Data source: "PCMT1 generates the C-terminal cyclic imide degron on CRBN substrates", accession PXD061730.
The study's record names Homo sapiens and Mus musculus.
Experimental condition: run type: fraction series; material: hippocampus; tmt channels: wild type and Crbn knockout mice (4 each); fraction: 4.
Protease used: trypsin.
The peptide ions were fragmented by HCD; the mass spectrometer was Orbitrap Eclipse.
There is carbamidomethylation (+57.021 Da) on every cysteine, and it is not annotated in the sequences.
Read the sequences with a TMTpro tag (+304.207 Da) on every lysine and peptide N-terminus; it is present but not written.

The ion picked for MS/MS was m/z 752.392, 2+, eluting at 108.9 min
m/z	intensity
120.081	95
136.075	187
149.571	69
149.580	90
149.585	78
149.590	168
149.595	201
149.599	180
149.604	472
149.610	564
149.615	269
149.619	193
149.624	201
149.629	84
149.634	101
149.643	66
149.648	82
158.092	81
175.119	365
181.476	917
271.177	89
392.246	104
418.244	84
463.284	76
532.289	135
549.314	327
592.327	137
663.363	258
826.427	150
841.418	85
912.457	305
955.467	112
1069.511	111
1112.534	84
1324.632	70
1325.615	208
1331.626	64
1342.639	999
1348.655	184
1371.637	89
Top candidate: SAEAYENFLR - 99%
PTMs: only the fixed ones; Formula: C61[13C]7H103N15[15N]2O21; Explained intensity: 34%
Annotated peaks:
mz,ion
120.08,imm(F)
136.08,imm(Y)
158.09,y1-NH3
175.12,y1
271.18,y2-NH3
392.25,b1
418.24,y3-NH3
463.28,b2
532.29,y4-NH3
549.31,y4
592.33,b3
663.36,b4
826.43,b5
841.42,y6
912.46,y7
955.47,b6
1069.51,b7
1112.53,y9